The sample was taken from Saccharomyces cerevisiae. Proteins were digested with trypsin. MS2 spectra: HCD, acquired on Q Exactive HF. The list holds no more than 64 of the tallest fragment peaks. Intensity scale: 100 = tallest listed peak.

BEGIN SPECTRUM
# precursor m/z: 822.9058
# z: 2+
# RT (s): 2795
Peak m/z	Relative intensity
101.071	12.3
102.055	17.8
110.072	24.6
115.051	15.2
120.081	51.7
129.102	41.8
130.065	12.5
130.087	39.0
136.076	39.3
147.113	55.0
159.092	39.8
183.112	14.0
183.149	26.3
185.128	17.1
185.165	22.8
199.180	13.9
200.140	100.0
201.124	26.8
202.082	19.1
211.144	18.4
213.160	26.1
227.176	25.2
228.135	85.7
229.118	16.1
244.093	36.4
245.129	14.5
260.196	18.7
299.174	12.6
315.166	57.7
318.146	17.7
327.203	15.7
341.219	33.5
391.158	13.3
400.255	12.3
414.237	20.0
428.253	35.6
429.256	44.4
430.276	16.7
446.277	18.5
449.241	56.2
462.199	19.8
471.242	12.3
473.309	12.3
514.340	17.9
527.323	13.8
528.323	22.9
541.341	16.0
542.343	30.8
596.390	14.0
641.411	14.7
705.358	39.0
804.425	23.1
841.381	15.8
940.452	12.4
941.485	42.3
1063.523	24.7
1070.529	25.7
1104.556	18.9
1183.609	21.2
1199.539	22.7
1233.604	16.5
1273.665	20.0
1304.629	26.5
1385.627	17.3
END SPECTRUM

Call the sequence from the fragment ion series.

The precursor sits at m/z 822.9058 with charge 2+, so the neutral mass is 1643.797 Da.

Series: y; read from: C-terminus; start: water plus a proton (19.018):
y1 147.113: +128.095 = K
y2 260.196: +113.083 = L/I
y3 446.277: +186.081 = W
y ion 705.358: +259.081 = a gap that fits C(+57.02) + V, or M + Q (order open)
y ion 804.425: +99.067 = V
y ion 941.485: +137.060 = H
y ion 1070.529: +129.044 = E
y ion 1183.609: +113.080 = L/I
Spacing between the final y ion and MH+: 461.20 = residues not identified by this step

b ions in order from the N-terminus, measured from a proton (1.007):
b ion 115.051: +114.044 = perhaps N, or G + G
b ion 244.093: +129.042 = E
b ion 391.158: +147.065 = F
b ion 462.199: +71.041 = A
b ion 841.381: +379.182 = residues not identified by this step
b ion 940.452: +99.071 = V
b ion 1199.539: +259.087 = a gap that fits C(+57.02) + V, or M + Q (order open)
b ion 1385.627: +186.088 = W
Beyond the last b ion, up to the whole peptide (MH+, less water): 241.17 = a gap that fits K + L/I (order open)

Partial sequence: <gap 114.044>EFALEHV<gap 259.087>WLK. L is written for L/I.

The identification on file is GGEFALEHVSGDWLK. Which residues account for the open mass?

114.044 Da is GG, whose residues add up to 114.043.
259.087 Da is SGD, whose residues add up to 259.080.
The peptide's calculated mass is 1643.794 Da.

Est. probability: 99%
Assigned peaks:
- 147.113: y1
- 120.081: imm(F)
- 941.485: y8
- 129.102: y1-H2O
- 159.092: imm(W)
- 130.087: y1-NH3
- 705.358: y6
- 244.093: b3
- 1070.529: y9
- 110.072: imm(H)
- 804.425: y7
- 1199.539: b12
- 1183.609: y10
- 462.199: b5
- 260.196: y2
- 446.277: y3
- 102.055: imm(E)
- 1385.627: b13
- 841.381: b8
- 115.051: b2
- 391.158: b4
- 940.452: b9
- 471.242: y8^2